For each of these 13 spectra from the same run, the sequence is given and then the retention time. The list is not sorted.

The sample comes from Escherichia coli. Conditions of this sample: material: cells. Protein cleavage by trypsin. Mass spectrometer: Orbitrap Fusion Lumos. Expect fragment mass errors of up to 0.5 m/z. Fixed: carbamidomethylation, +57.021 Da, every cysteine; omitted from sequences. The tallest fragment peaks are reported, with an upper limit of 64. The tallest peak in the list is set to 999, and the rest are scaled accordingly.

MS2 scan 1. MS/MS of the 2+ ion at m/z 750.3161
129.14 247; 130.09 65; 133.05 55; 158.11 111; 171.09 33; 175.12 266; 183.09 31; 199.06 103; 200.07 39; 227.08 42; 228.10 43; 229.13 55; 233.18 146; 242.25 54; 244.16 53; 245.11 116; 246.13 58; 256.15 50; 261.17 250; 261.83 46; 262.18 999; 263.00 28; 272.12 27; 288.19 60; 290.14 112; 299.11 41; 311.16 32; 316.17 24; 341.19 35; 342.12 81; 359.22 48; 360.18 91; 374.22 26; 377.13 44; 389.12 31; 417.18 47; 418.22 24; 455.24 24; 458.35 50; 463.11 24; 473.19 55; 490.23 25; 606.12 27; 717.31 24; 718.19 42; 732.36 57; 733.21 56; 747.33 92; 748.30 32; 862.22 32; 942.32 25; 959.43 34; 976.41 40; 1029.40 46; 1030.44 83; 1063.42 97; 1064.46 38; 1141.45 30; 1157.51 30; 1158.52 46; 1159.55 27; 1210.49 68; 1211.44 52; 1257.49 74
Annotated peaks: 175.12 (y1); 246.13 (y2); 359.22 (y3); 458.35 (y4); 747.33 (y6); 374.22 (y6^2); 976.41 (y8); 1063.42 (y9); 1210.49 (y10); 290.14 (b2); 1141.45 (b9); 158.11 (y1-NH3); 228.10 (y2-H2O); 229.13 (y2-NH3); 341.19 (y3-H2O); 342.12 (y3-NH3); 959.43 (y8-NH3); 272.12 (b2-H2O); 133.05 (a1); 262.18 (a2); 748.30 (y6+i); 1064.46 (y9+i); 1211.44 (y10+i)
Proposed sequence: CEFSNDCEVIAR (prob. 0.99)
Recorded at 61.0 min

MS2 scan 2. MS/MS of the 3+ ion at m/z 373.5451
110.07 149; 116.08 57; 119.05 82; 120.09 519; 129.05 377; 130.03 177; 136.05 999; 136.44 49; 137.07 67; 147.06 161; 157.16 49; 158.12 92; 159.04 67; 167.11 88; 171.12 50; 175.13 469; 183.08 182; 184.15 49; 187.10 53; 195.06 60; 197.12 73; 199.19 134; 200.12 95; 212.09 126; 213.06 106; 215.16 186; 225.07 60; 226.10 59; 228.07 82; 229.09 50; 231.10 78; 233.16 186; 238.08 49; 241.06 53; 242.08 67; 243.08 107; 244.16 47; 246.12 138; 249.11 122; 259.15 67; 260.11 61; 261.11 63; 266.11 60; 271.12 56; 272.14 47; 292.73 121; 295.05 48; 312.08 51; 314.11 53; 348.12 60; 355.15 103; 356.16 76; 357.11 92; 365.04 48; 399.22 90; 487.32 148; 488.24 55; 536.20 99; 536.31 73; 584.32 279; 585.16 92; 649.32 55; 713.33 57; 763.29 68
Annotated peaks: 175.13 (y1); 246.12 (y2); 487.32 (y4); 584.32 (y5); 292.73 (y5^2); 713.33 (y6); 158.12 (y1-NH3); 228.07 (y2-H2O); 249.11 (a2); 357.11 (y6^2 or y3-NH3); 136.05 (imm Y); 488.24 (y4+i); 585.16 (y5+i)
Proposed sequence: YIEEPIKAR (prob. 0.98)
Recorded at 41.0 min

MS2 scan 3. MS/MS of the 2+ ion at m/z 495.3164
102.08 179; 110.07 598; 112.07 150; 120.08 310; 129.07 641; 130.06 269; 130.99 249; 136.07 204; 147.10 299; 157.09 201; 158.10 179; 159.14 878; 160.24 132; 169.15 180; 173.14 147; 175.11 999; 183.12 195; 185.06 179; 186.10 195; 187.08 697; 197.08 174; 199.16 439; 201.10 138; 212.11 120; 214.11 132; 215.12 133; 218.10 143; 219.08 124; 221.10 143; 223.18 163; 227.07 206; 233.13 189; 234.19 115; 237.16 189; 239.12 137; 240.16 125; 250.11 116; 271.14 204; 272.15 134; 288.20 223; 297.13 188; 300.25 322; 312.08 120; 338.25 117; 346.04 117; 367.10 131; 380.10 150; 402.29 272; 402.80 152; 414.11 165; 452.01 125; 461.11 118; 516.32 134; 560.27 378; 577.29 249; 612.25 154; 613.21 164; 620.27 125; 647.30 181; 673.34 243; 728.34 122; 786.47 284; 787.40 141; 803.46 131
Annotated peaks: 175.11 (y1); 577.29 (y4); 803.46 (y6); 402.29 (y6^2); 452.01 (y7^2); 187.08 (b2); 300.25 (b3); 560.27 (b5); 157.09 (y1-H2O); 786.47 (y6-NH3); 169.15 (b2-H2O); 159.14 (a2); 120.08 (imm F); 787.40 (y6-NH3+i)
Proposed sequence: SVLIFVRR (prob. 0.99)
Recorded at 80.2 min

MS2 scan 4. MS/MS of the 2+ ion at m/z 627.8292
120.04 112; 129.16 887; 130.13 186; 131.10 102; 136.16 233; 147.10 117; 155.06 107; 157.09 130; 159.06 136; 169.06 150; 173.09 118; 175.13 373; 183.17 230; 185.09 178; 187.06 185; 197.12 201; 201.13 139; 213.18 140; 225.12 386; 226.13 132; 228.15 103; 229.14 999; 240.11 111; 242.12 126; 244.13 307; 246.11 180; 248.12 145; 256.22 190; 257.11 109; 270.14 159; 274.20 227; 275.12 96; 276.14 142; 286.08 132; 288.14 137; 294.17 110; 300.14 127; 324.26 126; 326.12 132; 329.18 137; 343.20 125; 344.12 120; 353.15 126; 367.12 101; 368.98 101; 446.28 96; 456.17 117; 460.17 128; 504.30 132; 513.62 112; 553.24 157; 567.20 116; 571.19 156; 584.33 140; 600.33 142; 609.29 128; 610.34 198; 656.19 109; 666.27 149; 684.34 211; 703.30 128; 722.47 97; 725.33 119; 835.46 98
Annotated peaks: 229.14 (y2); 344.12 (y3); 225.12 (b2); 324.26 (b3); 571.19 (b5); 326.12 (y3-H2O); 666.27 (b6-H2O); 197.12 (a2); 684.34 (b6 or y6)
Proposed sequence: HSVSCLKVDPL (prob. 0.98)
Recorded at 74.2 min

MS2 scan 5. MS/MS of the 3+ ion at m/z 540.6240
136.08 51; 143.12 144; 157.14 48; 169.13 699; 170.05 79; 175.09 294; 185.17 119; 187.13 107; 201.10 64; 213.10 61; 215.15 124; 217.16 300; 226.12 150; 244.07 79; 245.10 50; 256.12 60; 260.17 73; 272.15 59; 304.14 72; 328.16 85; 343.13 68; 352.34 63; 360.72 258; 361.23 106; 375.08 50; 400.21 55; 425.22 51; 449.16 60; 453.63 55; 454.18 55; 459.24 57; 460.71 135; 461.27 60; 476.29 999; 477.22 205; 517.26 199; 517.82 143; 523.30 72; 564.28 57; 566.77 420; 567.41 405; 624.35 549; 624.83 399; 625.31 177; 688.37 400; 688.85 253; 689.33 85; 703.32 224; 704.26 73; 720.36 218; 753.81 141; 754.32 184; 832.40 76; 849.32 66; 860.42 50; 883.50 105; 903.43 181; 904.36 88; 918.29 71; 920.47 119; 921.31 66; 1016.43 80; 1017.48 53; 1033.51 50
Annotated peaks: 175.09 (y1); 304.14 (y2); 720.36 (y5); 360.72 (y5^2); 849.32 (y6); 425.22 (y6^2); 920.47 (y7); 460.71 (y7^2); 1033.51 (y8); 517.26 (y8^2); 566.77 (y9^2); 624.35 (y10^2); 688.37 (y11^2); 753.81 (y12^2); 187.13 (b3^2); 157.14 (y1-H2O); 703.32 (y5-NH3); 832.40 (y6-NH3); 903.43 (y7-NH3); 217.16 (a2); 136.08 (imm Y); 704.26 (y5-NH3+i); 904.36 (y7-NH3+i); 921.31 (y7+i)
Proposed sequence: LMKDVIAEPYRER (prob. 0.99)
Recorded at 59.7 min

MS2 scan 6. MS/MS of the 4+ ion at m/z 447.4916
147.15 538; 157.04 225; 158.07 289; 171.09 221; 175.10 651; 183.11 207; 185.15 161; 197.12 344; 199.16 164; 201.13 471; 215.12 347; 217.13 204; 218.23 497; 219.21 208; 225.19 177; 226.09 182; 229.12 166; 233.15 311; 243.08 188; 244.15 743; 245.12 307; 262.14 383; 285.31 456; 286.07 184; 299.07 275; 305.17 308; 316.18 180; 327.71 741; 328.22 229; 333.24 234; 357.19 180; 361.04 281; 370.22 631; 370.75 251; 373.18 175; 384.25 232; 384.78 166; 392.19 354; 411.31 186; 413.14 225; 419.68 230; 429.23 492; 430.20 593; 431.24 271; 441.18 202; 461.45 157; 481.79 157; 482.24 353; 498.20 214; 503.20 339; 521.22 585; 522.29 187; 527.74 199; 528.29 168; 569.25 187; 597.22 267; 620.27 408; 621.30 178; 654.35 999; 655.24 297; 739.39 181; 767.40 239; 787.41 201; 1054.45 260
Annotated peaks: 147.15 (y1); 218.23 (y2); 305.17 (y3); 392.19 (y4); 521.22 (y5); 620.27 (y6); 441.18 (b3); 498.20 (b4); 597.22 (b5); 299.07 (b5^2); 654.35 (b6); 327.71 (b6^2); 767.40 (b7); 419.68 (b8^2); 1054.45 (b10); 527.74 (b10^2); 461.45 (b9-H2O^2); 413.14 (a3); 739.39 (a7); 522.29 (y5+i); 621.30 (y6+i); 655.24 (b6+i)
Proposed sequence: RFHGVGLATDIVESSAK (prob. 0.99)
Recorded at 82.6 min

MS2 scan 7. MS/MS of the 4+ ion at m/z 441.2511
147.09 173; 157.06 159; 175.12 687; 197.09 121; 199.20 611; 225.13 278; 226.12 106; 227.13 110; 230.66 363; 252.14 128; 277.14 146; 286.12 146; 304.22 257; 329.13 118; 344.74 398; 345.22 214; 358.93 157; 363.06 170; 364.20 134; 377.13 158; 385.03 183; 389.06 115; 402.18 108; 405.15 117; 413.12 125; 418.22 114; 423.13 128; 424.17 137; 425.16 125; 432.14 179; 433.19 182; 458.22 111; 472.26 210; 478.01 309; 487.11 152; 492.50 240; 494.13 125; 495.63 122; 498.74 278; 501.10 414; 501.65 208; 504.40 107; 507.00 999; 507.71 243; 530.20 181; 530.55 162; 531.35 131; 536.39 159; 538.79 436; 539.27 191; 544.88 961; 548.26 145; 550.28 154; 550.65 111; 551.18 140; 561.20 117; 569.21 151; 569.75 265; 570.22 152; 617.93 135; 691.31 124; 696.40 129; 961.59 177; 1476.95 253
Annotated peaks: 175.12 (y1); 304.22 (y2); 230.66 (y3^2); 344.74 (y5^2); 550.65 (y13^3); 227.13 (b2); 487.11 (b12^3); 157.06 (y1-H2O); 433.19 (b4-H2O); 199.20 (a2); 286.12 (a3 or y2-H2O); 402.18 (b7^2 or y6^2); 530.20 (y8^2 or b13^3)
Proposed sequence: LLSHRPVRDIDRER (prob. 0.99)
Recorded at 24.4 min

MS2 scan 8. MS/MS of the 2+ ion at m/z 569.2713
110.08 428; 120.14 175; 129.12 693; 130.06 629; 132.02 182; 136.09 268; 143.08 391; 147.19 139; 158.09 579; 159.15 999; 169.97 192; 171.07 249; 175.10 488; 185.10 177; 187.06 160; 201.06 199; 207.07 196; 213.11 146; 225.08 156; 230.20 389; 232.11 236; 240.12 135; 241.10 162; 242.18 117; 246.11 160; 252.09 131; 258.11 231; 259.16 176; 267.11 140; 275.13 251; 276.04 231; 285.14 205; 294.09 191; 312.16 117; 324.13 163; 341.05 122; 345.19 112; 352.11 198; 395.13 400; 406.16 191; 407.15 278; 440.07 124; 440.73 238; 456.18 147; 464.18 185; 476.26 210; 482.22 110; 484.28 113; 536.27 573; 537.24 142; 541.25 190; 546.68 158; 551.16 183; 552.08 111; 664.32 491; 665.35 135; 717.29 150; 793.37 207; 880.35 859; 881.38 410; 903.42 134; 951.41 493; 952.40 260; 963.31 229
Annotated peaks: 175.10 (y1); 407.15 (y3); 536.27 (y4); 664.32 (y5); 793.37 (y6); 880.35 (y7); 440.73 (y7^2); 951.41 (y8); 476.26 (y8^2); 258.11 (b2); 345.19 (b3); 963.31 (b8); 158.09 (y1-NH3); 240.12 (b2-H2O); 456.18 (b4-H2O); 230.20 (a2); 537.24 (y4+i); 665.35 (y5+i); 881.38 (y7+i); 952.40 (y8+i)
Proposed sequence: WASEKEMTR (prob. 0.99)
Recorded at 26.5 min

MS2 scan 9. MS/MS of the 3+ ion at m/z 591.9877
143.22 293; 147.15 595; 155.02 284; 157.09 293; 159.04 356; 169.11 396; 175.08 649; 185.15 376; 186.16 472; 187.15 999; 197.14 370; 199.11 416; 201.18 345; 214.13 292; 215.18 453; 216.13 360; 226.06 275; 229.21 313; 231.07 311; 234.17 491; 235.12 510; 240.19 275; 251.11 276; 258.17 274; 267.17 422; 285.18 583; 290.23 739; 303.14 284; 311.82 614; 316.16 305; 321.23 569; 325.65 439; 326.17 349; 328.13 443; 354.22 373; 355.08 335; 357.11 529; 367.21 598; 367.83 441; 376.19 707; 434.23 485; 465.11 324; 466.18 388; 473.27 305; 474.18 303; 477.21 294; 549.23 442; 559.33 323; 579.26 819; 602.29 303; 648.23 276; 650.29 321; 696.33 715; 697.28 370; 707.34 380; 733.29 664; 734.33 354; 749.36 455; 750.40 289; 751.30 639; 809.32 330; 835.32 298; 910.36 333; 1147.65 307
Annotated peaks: 147.15 (y1); 234.17 (y2); 321.23 (y3); 434.23 (y4); 549.23 (y5); 696.33 (y6); 809.32 (y7); 910.36 (y8); 579.26 (b5); 290.23 (b5^2); 650.29 (b6); 325.65 (b6^2); 751.30 (b7); 376.19 (b7^2); 303.14 (y3-H2O); 143.22 (a2); 697.28 (y6+i)
Proposed sequence: LGRHDATITLFDLSSK (prob. 0.99)
Recorded at 101.8 min

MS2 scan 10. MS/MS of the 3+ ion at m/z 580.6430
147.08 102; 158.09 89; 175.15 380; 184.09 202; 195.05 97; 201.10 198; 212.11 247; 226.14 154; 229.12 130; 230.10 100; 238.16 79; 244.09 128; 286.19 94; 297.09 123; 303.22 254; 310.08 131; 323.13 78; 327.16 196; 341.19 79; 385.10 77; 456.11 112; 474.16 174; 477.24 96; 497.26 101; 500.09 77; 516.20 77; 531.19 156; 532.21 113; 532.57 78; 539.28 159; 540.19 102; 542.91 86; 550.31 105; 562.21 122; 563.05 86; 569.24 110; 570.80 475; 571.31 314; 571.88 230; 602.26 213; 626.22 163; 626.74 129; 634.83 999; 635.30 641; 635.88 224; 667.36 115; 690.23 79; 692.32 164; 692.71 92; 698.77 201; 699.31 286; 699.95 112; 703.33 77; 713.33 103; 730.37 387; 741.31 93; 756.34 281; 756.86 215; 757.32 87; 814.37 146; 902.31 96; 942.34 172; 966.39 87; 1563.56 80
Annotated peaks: 147.08 (y1); 303.22 (y2); 531.19 (y4); 602.26 (y5); 730.37 (y6); 942.34 (y8); 634.83 (y11^2); 699.31 (y12^2); 756.34 (y13^2); 542.91 (y14^3); 229.12 (b2); 286.19 (y2-NH3); 713.33 (y6-NH3); 201.10 (a2)
Proposed sequence: NNDKGIRPDQALDRK (prob. 0.99)
Recorded at 28.3 min

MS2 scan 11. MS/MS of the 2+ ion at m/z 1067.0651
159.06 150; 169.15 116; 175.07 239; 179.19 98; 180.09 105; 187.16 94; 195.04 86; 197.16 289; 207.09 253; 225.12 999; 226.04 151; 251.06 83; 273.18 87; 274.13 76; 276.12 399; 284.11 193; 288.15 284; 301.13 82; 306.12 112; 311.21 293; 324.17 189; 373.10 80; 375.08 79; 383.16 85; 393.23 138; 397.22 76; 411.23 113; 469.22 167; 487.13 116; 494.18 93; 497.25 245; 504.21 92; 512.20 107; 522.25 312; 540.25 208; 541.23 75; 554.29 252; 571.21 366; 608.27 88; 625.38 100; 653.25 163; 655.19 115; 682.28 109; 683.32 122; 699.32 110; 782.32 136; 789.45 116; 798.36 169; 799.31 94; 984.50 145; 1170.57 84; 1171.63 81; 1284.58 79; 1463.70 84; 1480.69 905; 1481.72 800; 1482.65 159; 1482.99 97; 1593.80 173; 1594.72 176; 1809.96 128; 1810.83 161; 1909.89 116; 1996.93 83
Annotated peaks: 175.07 (y1); 288.15 (y2); 571.21 (y5); 699.32 (y6); 798.36 (y7); 984.50 (y8); 1170.57 (y9); 1284.58 (y10); 1480.69 (y12); 1593.80 (y13); 1809.96 (y15); 225.12 (b2); 324.17 (b3); 411.23 (b4); 540.25 (b5); 653.25 (b6); 554.29 (y5-NH3); 682.28 (y6-NH3); 683.32 (y11-H2O^2); 1463.70 (y12-NH3); 207.09 (b2-H2O); 306.12 (b3-H2O); 393.23 (b4-H2O); 522.25 (b5-H2O); 197.16 (a2); 383.16 (a4); 512.20 (a5); 625.38 (a6); 159.06 (imm W); 541.23 (b5+i); 799.31 (y7+i); 1481.72 (y12+i); 1594.72 (y13+i); 1810.83 (y15+i)
Proposed sequence: HSVSELPVNWWVQPSVIR (prob. 0.99)
Recorded at 127.5 min

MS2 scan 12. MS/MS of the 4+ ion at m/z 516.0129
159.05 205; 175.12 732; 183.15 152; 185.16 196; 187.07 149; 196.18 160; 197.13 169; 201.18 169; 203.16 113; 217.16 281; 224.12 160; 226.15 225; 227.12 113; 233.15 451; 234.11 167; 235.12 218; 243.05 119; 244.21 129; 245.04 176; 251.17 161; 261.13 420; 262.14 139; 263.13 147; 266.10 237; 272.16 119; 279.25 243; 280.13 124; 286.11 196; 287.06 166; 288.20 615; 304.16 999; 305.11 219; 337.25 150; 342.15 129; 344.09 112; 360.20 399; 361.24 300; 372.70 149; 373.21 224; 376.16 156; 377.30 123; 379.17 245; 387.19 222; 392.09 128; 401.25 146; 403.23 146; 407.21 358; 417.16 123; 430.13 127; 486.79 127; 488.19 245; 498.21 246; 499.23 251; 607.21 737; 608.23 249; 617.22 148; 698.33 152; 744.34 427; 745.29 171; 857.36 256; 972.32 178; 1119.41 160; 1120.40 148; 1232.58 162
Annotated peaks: 175.12 (y1); 304.16 (y2); 607.21 (y5); 744.34 (y6); 372.70 (y6^2); 857.36 (y7); 972.32 (y8); 486.79 (y8^2); 1119.41 (y9); 1232.58 (y10); 698.33 (b6); 286.11 (y2-H2O); 183.15 (a2); 608.23 (y5+i); 745.29 (y6+i)
Proposed sequence: LPKPYVMLFDLHGMDER (prob. 0.99)
Recorded at 126.2 min

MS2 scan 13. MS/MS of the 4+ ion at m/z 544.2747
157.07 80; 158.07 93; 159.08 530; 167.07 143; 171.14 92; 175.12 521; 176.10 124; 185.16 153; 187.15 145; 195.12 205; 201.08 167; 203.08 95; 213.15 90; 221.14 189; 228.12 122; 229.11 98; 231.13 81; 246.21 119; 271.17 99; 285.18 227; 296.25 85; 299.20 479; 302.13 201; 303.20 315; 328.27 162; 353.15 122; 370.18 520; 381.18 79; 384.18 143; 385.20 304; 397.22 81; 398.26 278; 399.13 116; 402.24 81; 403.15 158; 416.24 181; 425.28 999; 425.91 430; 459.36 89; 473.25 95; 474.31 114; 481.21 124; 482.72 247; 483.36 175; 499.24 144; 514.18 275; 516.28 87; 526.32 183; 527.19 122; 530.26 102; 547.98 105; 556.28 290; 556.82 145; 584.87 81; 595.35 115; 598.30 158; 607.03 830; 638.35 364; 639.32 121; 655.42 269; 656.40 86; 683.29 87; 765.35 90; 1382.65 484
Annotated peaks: 175.12 (y1); 655.42 (y5); 328.27 (y5^2); 482.72 (y8^2); 556.28 (y9^2); 607.03 (y10^2); 765.35 (y13^2); 231.13 (b2); 158.07 (y1-NH3); 638.35 (y5-NH3); 213.15 (b2-H2O); 514.18 (b4-H2O); 203.08 (a2); 425.28 (y7^2 or b7^2); 1382.65 (y12 or b12); 159.08 (imm W); 639.32 (y5-NH3+i); 656.40 (y5+i)
Proposed sequence: ETWDLFGITFDGHPNLRR (prob. 0.99)
Recorded at 127.7 min